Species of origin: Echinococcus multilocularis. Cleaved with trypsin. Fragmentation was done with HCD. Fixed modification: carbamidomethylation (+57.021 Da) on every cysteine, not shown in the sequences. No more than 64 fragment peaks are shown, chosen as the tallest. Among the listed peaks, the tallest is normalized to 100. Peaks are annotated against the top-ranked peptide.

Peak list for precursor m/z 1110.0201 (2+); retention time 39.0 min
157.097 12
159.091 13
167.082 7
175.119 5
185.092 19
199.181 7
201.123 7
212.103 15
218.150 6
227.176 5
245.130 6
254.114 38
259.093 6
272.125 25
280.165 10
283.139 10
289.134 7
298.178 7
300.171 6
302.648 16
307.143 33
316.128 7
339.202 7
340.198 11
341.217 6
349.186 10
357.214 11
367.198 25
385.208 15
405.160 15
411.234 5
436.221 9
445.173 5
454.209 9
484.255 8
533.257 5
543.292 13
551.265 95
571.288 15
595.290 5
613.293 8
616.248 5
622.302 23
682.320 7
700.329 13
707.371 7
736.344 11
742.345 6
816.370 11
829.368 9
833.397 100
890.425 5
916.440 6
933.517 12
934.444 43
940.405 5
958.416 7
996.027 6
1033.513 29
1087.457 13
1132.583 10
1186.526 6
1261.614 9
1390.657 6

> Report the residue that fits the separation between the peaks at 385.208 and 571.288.
Peak-to-peak difference 186.080; matches tryptophan (W), residue mass 186.079.

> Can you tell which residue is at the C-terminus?
Lysine, K.

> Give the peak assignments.
307.14,y(2)
454.21,y(3)
551.27,y(4)
622.30,y(5)
736.34,y(6)
833.40,y(7)
934.44,y(8)
1033.51,y(9)
1132.58,y(10)
1261.61,y(11)
1390.66,y(12)
185.09,b(2)
272.13,b(3)
385.21,b(4)
571.29,b(5)
700.33,b(6)
829.37,b(7)
958.42,b(8)
1087.46,b(9)
1186.53,b(10)
289.13,y(2)-18
533.26,y(4)-18
816.37,y(7)-17
916.44,y(8)-18
167.08,b(2)-18
254.11,b(3)-18
367.20,b(4)-18
682.32,b(6)-18
940.41,b(8)-18
157.10,a(2)
357.21,a(4)
543.29,a(5)
201.12,SL internal
212.10,PN internal
245.13,PF internal
259.09,EE internal
280.17,PSL-18 internal
283.14,PNA internal
298.18,PSL internal
300.17,LW internal
316.13,WE internal
405.16,PFC internal
445.17,WEE internal
484.26,PSLW internal
613.29,PSLWE internal
742.35,PSLWEE internal
159.09,W immonium

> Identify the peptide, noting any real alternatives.
SPSLWEEEEVVTPNAPFCK 0.99